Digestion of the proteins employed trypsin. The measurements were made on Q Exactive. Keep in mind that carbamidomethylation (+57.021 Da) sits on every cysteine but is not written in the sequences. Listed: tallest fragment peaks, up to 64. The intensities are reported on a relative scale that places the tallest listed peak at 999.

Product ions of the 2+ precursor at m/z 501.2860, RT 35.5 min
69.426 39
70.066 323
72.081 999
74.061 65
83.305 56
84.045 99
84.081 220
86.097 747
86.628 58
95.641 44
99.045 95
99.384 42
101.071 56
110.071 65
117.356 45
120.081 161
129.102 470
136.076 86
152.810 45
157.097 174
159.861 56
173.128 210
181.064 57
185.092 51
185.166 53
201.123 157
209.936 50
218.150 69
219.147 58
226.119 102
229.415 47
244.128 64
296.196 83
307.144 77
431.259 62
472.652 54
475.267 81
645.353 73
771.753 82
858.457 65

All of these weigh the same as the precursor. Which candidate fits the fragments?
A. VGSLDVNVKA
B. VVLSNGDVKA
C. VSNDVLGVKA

Option A. b and y ions matched: 5 for A, 1 for B and 1 for C.

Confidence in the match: high
What each peak is: 218.150 (y2 +KA); 431.259 (y4 +NV); 645.353 (y6 +DV); 157.097 (b2 +VG); 244.128 (b3 +S); 201.123 (y2-NH3); 226.119 (b3-H2O); 129.102 (a2); 72.081 (immonium V); 84.081 (immonium K-NH3); 86.097 (immonium L/I)